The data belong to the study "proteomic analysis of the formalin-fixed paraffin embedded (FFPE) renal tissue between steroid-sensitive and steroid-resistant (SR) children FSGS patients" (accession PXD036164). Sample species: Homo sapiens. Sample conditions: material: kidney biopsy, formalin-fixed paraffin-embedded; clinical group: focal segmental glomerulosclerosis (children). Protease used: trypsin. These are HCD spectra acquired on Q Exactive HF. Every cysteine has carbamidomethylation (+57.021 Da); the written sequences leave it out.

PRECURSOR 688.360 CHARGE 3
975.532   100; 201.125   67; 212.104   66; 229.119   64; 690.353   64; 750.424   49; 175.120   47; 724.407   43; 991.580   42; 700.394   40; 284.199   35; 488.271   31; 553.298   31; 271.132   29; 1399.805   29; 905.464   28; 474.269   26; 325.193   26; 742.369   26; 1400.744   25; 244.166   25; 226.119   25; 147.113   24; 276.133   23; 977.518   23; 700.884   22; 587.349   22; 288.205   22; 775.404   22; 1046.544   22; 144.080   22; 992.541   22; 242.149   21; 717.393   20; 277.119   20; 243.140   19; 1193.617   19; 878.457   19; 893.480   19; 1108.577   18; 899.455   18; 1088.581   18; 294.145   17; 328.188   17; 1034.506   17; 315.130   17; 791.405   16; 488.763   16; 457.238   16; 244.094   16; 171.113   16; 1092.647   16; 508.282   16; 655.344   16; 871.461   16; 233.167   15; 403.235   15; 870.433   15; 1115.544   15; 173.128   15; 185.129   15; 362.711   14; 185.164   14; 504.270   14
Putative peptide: DLVEVNEAFAPQYLAVER, very strong, 99%
Mods: none | Calculated monoisotopic mass: 2062.0371 Da | Share of listed intensity explained: 35% | Backbone bonds with an ion: 12 of 17 | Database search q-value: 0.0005 | Source protein: 3-ketoacyl-CoA thiolase, mitochondrial (ACAA2, P42765) | Measured neutral mass: 2062.058 Da | Residues the ladder does not order: D1-L2, V5-A8, V16-E17
Peak annotations:
- y1, 175.12
- y3, 403.24
- y4, 474.27
- y5, 587.35
- y6, 750.42
- y7, 878.46
- y8, 975.53
- y8++, 488.27
- y9, 1046.54
- y10, 1193.62
- b2, 229.12
- b3, 328.19
- b4, 457.24
- b8, 870.43
- a2, 201.13
- internal LAV, 284.20
- internal NEA, 315.13